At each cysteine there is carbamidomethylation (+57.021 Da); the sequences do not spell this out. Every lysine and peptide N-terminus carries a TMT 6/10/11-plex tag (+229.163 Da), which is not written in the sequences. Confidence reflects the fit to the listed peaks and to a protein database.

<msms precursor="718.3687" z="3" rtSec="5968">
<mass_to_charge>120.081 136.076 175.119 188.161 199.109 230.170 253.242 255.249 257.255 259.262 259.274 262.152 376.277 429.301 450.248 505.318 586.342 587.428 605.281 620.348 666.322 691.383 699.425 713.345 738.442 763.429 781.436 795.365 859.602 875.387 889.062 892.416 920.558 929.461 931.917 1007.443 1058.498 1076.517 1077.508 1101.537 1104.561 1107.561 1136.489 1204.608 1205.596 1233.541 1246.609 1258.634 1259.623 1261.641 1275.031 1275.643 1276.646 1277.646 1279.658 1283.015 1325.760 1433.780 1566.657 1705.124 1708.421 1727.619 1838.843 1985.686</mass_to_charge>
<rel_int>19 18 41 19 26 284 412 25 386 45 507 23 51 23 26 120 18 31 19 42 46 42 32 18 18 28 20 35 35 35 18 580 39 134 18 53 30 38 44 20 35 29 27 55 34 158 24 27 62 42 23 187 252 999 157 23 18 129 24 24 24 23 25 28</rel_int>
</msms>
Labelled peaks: y1 +R = 175.119 | y3 +QF = 450.248 | y5 +SE = 666.322 | y6 +E = 795.365 | y7 +P = 892.416 | y8 +D = 1007.443 | y9 +E = 1136.489 | y10 +P = 1233.541 | y13 +FGE = 1566.657 | b1 +K = 587.428 | b4 +FGE = 920.558 | y7-NH3 = 875.387 | immonium F = 120.081 | cleaved tag = 230.170
Possible peptides:
#1 KFGEPEDPESEQFR [almost certain, 99%]
PTMs: only the fixed ones
Explained intensity: 24%
Bond coverage: 9 of 13
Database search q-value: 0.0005
Protein: Heterogeneous nuclear ribonucleoprotein A1/A3 (MGAL_10B024018, A0A8B6D100)
Protein's organism: Mytilus galloprovincialis
Stretches of unproven order: F2-E4, S10-E11, Q12-F13

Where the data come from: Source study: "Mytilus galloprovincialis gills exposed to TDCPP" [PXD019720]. In terms of species, the sample is from Mytilus galloprovincialis. Conditions of this sample: run type: fraction series; material: gills; mixed conditions: control, solvent control (acetone) and TDCPP 10 µg/L at 7 and 28 days; extract: high pH reversed-phase peptide fraction; fraction: fraction 3. The digesting enzyme was trypsin. The spectra were recorded on LTQ Orbitrap Elite.